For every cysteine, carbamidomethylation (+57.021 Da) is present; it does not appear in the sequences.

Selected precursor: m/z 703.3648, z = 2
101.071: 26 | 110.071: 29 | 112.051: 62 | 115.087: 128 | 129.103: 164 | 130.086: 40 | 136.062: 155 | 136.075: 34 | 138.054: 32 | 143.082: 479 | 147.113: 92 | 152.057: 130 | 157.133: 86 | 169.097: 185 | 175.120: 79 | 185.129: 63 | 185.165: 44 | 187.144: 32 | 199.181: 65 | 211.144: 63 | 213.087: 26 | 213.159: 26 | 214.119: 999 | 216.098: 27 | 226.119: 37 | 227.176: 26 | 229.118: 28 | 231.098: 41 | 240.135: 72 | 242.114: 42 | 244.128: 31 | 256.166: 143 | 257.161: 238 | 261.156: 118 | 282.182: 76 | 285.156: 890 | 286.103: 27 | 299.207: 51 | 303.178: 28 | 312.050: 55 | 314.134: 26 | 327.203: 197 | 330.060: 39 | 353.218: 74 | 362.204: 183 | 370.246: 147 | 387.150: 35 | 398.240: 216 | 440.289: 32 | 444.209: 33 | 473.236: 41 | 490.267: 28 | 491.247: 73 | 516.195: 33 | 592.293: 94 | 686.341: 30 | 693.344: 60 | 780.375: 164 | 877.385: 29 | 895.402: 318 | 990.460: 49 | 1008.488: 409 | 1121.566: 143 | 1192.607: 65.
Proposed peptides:
1) AAAAIIDSTTETNK (99%)
Formula: C58H100N16O24 | Theoretical neutral mass: 1404.7096 Da | Precursor error: +3.8 ppm | Bonds covered: 12 of 13 | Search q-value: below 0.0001 | Protein match: Cytochrome P450 (cyp-29a2, G5EC97) | Protein positions: 95-108 | Measured neutral mass: 1404.715 Da | Residues whose order the peaks leave open: none
Explained peaks: 115.087: a2; 129.103: y1-H2O; 130.086: y1-NH3; 143.082: b2; 147.113: y1; 157.133: AI-CO internal; 185.129: AI internal; 199.181: II-CO internal; 213.087: TE-H2O internal; 214.119: b3; 216.098: TN internal; 227.176: II internal; 229.118: ID internal; 231.098: TE internal; 244.128: y2-NH3; 256.166: AAI internal; 257.161: a4; 261.156: y2; 285.156: b4; 327.203: AAAI internal; 362.204: y3; 370.246: a5; 398.240: b5; 473.236: y4-H2O; 491.247: y4; 592.293: y5; 693.344: y6; 780.375: y7; 877.385: y8-H2O; 895.402: y8; 1008.488: y9; 1121.566: y10; 1192.607: y11

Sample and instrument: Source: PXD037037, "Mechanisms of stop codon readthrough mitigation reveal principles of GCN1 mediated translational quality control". The study covers Caenorhabditis elegans and Homo sapiens. Proteins were subjected to digestion with trypsin. Recorded with HCD fragmentation (instrument: Q Exactive HF).